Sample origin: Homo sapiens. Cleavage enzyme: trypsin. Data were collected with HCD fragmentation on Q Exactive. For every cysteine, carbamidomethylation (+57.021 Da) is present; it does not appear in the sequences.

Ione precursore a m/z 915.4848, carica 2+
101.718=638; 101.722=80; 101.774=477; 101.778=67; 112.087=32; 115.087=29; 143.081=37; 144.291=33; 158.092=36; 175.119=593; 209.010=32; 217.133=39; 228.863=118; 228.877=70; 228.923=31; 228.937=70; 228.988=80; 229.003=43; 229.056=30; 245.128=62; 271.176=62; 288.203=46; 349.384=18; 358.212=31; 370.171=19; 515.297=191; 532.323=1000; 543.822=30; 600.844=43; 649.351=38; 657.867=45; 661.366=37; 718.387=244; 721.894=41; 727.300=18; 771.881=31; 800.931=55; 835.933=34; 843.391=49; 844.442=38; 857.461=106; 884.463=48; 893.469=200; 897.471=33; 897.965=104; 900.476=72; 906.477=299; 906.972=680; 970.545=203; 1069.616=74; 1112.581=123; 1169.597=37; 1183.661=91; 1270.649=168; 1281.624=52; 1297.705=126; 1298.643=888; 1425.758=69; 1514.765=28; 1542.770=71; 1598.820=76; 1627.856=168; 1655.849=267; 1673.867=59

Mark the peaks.
y1 = 175.12 | y2 = 288.20 | y4 = 532.32 | y5 = 661.37 | y6 = 718.39 | y9++ = 543.82 | y10++ = 600.84 | y11++ = 657.87 | y12++ = 721.89 | y14++ = 800.93 | y15++ = 844.44 | b2 = 143.08 | b9 = 843.39 | b11 = 1112.58 | b12 = 1169.60 | b13 = 1298.64 | b15 = 1542.77 | b15++ = 771.88 | b16 = 1655.85 | y1-NH3 = 158.09 | y2-NH3 = 271.18 | y4-NH3 = 515.30 | y7-NH3 = 857.46 | y8-NH3 = 970.55 | y9-NH3 = 1069.62 | y10-NH3 = 1183.66 | y11-NH3 = 1297.71 | y11-NH3++ = 649.35 | y12-NH3 = 1425.76 | y15-NH3++ = 835.93 | b5-H2O = 370.17 | b8-NH3 = 727.30 | b13-NH3 = 1281.62 | a2 = 115.09 | a13 = 1270.65 | a15 = 1514.77 | a16 = 1627.86 | precursor-H2O++ = 906.48 | precursor-NH3++ = 906.97 | internal-PF-CO = 217.13 | internal-PF = 245.13 | internal-PFI = 358.21 | R-NH3 immonium = 112.09

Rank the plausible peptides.
AASGTQNNVLRGEPFIR
Confidence: 99%
Next best: none found

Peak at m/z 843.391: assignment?
The peak at m/z 843.391 is assigned to b9, which represents the first 9 residues (AASGTQNNV), charge 1+.